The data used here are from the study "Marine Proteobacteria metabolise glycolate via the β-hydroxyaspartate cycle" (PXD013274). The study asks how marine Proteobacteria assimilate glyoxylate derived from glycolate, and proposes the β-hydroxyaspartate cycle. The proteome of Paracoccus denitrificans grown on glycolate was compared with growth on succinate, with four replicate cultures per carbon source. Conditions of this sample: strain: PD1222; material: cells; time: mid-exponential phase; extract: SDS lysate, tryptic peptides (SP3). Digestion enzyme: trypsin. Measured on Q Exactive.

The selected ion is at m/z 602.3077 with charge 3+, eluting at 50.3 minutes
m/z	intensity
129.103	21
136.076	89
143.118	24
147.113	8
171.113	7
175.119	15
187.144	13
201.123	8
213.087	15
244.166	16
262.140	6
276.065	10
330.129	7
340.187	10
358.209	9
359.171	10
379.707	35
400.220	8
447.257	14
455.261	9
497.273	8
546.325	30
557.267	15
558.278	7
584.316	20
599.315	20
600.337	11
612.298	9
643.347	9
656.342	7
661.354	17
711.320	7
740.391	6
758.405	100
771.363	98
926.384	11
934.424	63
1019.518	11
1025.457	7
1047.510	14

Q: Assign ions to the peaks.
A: 147.113 (y1 +K), 262.140 (y2 +D), 447.257 (y4 +GK), 546.325 (y5 +V), 661.354 (y6 +D), 758.405 (y7 +P), 379.707 (y7(2+)), 557.267 (b5), 656.342 (b6 +V), 771.363 (b7 +D), 934.424 (b8 +Y), 1047.510 (b9 +L), 129.103 (y1-18), 643.347 (y6-18), 740.391 (y7-18), 1019.518 (a9), 213.087 (PD internal), 400.220 (DVGK internal), 497.273 (PDVGK internal), 612.298 (PDVGKD internal), 136.076 (imm Y)

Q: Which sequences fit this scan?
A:
1. DRGVEVDYLPDVGKDK (confidence 0.99)

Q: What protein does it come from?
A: D-3-phosphoglycerate dehydrogenase (Pden_0814, A1B082), residues 20 to 35.

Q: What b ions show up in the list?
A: b5, b6, b7, b8 and b9.